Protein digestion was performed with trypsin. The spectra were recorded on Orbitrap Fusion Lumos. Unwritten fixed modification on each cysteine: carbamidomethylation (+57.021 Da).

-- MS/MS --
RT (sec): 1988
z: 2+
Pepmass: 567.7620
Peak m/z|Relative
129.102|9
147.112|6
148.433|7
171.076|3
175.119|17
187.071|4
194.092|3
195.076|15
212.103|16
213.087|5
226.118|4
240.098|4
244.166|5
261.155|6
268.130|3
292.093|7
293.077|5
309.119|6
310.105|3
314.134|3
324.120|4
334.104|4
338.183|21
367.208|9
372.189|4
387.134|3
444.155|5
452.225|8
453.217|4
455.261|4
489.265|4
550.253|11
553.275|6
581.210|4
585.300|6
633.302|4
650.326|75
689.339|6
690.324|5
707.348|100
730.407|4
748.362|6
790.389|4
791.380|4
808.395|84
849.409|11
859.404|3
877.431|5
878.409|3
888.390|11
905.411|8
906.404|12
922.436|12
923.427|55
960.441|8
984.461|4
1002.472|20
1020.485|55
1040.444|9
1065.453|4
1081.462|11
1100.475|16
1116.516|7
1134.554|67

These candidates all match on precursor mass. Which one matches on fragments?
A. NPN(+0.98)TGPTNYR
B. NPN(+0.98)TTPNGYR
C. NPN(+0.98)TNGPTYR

Select A (NPN(+0.98)TGPTNYR).

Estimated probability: 0.99
Fragment annotation:
175.119 → y1
338.183 → y2
452.225 → y3
553.275 → y4
650.326 → y5
707.348 → y6
808.395 → y7
923.427 → y8
1020.485 → y9
212.103 → b2
633.302 → y5-NH3
689.339 → y6-H2O
690.324 → y6-NH3
790.389 → y7-H2O
905.411 → y8-H2O
906.404 → y8-NH3
1002.472 → y9-H2O
194.092 → b2-H2O
195.076 → b2-NH3
309.119 → b3-H2O
310.105 → b3-NH3
213.087 → internal PN(+0.98)
314.134 → internal PN(+0.98)T